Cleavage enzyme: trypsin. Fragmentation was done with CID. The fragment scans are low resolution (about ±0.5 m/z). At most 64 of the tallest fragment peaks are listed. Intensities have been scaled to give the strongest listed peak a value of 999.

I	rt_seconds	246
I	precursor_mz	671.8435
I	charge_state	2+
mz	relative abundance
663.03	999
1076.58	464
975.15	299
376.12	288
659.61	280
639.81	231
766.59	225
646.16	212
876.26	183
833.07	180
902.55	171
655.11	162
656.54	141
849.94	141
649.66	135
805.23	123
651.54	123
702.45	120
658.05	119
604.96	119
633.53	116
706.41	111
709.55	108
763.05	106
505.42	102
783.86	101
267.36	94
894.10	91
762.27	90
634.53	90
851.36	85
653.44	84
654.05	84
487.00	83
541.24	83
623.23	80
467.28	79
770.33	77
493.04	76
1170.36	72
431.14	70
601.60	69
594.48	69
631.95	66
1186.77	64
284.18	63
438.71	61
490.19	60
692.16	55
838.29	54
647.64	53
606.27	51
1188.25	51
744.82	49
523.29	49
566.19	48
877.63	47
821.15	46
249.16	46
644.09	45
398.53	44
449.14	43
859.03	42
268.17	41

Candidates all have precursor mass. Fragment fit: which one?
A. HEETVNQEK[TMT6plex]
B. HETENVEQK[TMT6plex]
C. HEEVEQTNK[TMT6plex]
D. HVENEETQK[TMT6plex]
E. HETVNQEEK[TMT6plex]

Best fit: E
Matched b and y ions by option: 7 for A, 6 for B, 4 for C, 2 for D and 12 for E.

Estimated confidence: near certain, 99%
Labelled peaks:
y1 +K[TMT6plex]: 376.12
y2 +E: 505.42
y4 +QE: 762.27
y5 +N: 876.26
y5^2: 438.71
y7 +TV: 1076.58
b4: 467.28
b7 +NQE: 838.29
b2-H2O: 249.16
b4-H2O: 449.14
b6-NH3: 692.16
b7-NH3: 821.15
precursor-H2O^2: 663.03